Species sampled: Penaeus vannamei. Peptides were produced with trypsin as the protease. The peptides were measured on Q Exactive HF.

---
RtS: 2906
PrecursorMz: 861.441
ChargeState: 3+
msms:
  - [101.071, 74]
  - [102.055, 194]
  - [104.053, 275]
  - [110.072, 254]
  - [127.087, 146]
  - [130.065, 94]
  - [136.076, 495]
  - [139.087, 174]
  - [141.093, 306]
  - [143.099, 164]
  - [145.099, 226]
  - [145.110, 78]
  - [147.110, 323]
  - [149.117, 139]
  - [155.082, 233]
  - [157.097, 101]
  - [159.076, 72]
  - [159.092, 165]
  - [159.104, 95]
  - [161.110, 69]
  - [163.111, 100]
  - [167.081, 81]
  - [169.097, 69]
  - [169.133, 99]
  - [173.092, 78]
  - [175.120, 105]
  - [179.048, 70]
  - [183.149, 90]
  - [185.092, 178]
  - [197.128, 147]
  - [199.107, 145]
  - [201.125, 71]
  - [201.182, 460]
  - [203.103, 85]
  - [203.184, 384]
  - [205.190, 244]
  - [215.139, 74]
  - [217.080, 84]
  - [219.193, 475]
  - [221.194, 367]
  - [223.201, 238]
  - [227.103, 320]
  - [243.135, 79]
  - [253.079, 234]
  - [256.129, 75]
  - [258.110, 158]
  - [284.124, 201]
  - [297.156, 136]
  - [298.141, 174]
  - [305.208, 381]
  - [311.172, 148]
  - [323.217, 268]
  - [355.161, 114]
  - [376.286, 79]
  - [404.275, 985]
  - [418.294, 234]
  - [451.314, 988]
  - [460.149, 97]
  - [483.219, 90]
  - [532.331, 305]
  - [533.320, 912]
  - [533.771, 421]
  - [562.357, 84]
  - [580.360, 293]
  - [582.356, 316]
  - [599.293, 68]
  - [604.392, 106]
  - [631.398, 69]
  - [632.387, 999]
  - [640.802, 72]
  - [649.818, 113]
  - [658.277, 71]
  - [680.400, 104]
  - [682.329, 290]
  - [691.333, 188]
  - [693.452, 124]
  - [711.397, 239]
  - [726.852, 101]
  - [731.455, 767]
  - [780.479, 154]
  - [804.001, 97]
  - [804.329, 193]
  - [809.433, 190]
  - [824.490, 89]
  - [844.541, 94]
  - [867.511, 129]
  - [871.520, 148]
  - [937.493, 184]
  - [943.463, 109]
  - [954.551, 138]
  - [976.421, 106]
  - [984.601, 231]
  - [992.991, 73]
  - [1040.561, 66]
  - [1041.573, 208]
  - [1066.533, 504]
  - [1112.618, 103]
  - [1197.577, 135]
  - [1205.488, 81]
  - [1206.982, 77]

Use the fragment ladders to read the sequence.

The uncharged mass of the precursor at m/z 861.441 (3+) is 2581.301 Da.

Take water plus a proton (19.018) as the start and read the y series from the C-terminus:
y1 451.314: +432.296 = K(+304.21)
y2 580.360: +129.046 = E
y3 693.452: +113.092 = L/I
y4 780.479: +87.027 = S
y5 867.511: +87.032 = S
y6 954.551: +87.040 = S
y7 1041.573: +87.022 = S
y8 1112.618: +71.045 = A
Remainder from the last y ion to MH+: 1469.69 = residues left unassigned

b ladder, starting at 1.007 for a proton, read from the N-terminus:
b1 418.294: +417.287 = L/I with the terminal +304.21
b2 533.320: +115.026 = D
b3 680.400: +147.080 = F
b4 809.433: +129.033 = E
b5 937.493: +128.060 = Q
b6 1066.533: +129.040 = E
b7 1197.577: +131.044 = M

Given the precursor mass, the b ion at 1197.577 and the y ion at 1112.618 break bonds that are 273.12 apart: maybe C(+57.02) + L/I, or S + W; order not shown

Together the steps give (itraq8)-LDFEQEM[gap 273.12]ASSSSLEK(itraq8), with each open stretch written as its mass. L = Leu or Ile.

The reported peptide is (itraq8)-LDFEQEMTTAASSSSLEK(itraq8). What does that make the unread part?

Gap 273.12 -> TTA (273.132)
Total: 2581.304 Da calculated, 2581.301 Da from the precursor.

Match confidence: 99%
Peak identities: {"y1+": 451.314, "b2+": 533.320, "b6+": 1066.533, "y2+": 580.360, "immonium M": 104.053, "b1+": 418.294, "y7+": 1041.573, "immonium E": 102.055, "b4+": 809.433, "b5+": 937.493, "y4+": 780.479, "y6+": 954.551, "b7+": 1197.577, "y5+": 867.511, "y3+": 693.452, "y15-NH3++": 943.463, "b3+": 680.400, "y8+": 1112.618, "y2-H2O+": 562.357, "immonium Q": 101.071}